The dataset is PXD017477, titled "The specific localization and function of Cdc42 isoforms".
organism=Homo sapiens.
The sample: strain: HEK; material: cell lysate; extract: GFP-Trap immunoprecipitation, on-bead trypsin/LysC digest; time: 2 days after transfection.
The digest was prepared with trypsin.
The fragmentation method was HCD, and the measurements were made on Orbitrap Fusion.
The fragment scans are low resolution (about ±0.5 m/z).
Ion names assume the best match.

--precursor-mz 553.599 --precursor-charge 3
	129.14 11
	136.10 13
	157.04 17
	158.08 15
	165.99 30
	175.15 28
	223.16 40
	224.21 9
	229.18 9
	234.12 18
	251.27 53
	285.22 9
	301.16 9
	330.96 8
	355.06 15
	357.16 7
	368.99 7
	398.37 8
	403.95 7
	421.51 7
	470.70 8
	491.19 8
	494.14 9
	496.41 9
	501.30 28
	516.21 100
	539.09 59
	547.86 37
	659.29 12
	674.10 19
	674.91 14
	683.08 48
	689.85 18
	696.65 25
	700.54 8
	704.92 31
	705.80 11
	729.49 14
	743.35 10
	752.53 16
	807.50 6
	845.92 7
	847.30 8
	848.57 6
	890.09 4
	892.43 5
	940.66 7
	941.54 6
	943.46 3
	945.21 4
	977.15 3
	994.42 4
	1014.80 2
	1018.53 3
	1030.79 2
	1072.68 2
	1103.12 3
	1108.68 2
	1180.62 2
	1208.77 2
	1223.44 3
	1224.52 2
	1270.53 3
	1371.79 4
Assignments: none made
Best candidate: not identified